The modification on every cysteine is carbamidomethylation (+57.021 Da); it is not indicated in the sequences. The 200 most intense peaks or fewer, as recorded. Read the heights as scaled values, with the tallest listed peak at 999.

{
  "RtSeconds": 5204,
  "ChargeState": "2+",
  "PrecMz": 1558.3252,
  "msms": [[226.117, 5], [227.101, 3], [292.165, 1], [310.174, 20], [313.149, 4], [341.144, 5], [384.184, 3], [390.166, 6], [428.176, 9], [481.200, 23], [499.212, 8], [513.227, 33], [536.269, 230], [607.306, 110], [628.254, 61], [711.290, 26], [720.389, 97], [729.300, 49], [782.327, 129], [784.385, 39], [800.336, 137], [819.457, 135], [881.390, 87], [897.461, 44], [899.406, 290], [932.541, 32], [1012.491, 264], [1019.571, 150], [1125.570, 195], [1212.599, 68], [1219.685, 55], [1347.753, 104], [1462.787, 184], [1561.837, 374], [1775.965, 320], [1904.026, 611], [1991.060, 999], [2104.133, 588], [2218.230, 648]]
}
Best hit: DPQSAETAVLLSGATIVDQSISIVLAPEYK (prob. 99%)
PTMs: none | Molecular formula: C138H227N33O48 | Monoisotopic mass: 3114.6336 Da | Bond coverage: 21 of 29 | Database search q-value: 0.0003 | Observed mass: 3114.636 Da
Assignments: {"310.174": "y2", "536.269": "y4", "607.306": "y5", "720.389": "y6", "819.457": "y7", "932.541": "y8", "1019.571": "y9", "1219.685": "y11", "1347.753": "y12", "1561.837": "y14", "1775.965": "y16", "1904.026": "y18", "1991.060": "y19", "2104.133": "y20", "341.144": "b3", "428.176": "b4", "499.212": "b5", "628.254": "b6", "729.300": "b7", "800.336": "b8", "899.406": "b9", "1012.491": "b10", "1125.570": "b11", "1212.599": "b12", "292.165": "y2-H2O", "481.200": "b5-H2O", "711.290": "b7-H2O", "782.327": "b8-H2O", "881.390": "b9-H2O", "313.149": "a3", "226.117": "internal PQ", "227.101": "internal PE", "384.184": "internal PQSA", "390.166": "internal PEY", "513.227": "internal PQSAE"}

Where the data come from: The sample was taken from Solanum tuberosum. Experimental condition: material: recombinant protein (GST-StBPA) in vitro kinase reaction; treatment: MBP-StBAK1 kinase domain. Digestion enzyme: trypsin. Data acquired on Q Exactive.